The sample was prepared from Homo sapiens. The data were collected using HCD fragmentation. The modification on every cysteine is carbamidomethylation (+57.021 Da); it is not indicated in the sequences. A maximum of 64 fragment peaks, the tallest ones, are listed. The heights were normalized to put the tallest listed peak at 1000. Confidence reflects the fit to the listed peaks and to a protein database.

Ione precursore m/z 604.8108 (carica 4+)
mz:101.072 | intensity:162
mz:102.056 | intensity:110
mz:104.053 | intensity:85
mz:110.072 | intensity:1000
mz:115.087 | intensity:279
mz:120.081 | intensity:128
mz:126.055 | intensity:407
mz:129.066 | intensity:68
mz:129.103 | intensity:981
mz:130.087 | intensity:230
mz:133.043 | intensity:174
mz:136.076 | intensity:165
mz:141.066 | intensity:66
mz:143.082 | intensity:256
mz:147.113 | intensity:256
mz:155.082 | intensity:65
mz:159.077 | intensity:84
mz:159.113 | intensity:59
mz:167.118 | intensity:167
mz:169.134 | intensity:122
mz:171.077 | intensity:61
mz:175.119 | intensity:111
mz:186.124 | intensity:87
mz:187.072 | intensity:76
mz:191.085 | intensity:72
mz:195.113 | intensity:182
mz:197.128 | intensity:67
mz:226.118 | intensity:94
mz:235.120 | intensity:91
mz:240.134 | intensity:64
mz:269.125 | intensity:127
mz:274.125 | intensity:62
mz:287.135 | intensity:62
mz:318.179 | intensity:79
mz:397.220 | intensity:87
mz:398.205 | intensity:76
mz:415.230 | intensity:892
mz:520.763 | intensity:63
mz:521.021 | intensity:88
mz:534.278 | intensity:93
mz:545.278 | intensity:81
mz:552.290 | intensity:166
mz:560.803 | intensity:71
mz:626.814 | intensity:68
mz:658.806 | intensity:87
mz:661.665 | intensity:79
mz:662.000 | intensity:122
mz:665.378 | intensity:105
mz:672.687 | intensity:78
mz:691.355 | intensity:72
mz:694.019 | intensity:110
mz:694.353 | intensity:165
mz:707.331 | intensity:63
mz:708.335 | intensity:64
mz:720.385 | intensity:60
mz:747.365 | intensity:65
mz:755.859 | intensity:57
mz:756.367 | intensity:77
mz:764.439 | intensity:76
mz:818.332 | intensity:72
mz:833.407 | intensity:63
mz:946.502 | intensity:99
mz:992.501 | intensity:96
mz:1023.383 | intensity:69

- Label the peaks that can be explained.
  m/z 101.07: immonium Q
m/z 102.06: immonium E
m/z 104.05: immonium M
m/z 110.07: immonium H
m/z 115.09: a2
m/z 129.10: y1-18
m/z 130.09: y1-17
m/z 143.08: b2
m/z 147.11: y1
m/z 155.08: internal PG
m/z 159.08: internal GE-28
m/z 167.12: internal PP-28
m/z 169.13: internal PV-28
m/z 187.07: internal GE
m/z 195.11: internal PP
m/z 197.13: internal PV
m/z 235.12: internal HP
m/z 240.13: b3
m/z 269.13: internal PGN
m/z 318.18: y3
m/z 397.22: y4-18
m/z 398.21: y4-17
m/z 415.23: y4
m/z 552.29: y5
m/z 626.81: y12^2
m/z 661.67: y18^3
m/z 662.00: y18^3 isotope
m/z 665.38: y6
m/z 691.36: internal PPVLM(+15.99)H
m/z 694.02: y19^3
m/z 694.35: y19^3 isotope
m/z 764.44: y7
m/z 992.50: b19-18^2

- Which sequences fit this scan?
  1. AAPPPPVLM(+15.99)HHGESSQVLHPGNK (high)

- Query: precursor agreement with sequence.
  The calculated m/z comes out at 604.8102, for an error of +1.0 ppm.

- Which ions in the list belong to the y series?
  y1, y3, y4, y5, y6, y7, y12, y18 and y19.